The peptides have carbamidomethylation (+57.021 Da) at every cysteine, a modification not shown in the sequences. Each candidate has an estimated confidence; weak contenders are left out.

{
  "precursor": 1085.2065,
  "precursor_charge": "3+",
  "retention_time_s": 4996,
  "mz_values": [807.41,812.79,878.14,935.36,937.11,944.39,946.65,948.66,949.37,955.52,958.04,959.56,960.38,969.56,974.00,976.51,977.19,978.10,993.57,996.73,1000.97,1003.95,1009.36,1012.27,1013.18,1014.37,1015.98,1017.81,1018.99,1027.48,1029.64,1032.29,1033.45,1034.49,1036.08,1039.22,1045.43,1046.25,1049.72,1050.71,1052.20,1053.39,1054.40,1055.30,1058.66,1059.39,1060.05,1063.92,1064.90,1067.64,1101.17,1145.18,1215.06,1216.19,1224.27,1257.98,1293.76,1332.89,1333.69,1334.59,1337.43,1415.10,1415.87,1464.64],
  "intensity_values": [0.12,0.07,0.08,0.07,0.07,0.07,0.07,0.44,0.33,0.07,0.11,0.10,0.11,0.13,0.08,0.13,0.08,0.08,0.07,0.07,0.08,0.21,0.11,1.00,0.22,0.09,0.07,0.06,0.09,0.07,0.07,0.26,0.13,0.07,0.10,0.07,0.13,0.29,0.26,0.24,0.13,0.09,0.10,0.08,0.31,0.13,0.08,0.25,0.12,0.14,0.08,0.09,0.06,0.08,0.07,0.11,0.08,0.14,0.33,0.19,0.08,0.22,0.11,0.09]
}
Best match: LLVVYPWTQRYFDSFGDLSSASAIM[+15.9949]GNAK isolated at M+1 (moderate); else LLVVYPWTQ[+0.9840]RYFDSFGDLSSASAIM[+15.9949]GNAK (very weak)
Marked peaks, assuming the first:
y8	807.41
b15-H2O++	949.37
b18++	1101.17
b23-H2O++	1293.76
y25++	1415.10
y26++	1464.64

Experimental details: For digestion, trypsin was used. MS2 fragmentation method: CID. Fragments were measured at unit resolution, so match them within 0.5 m/z.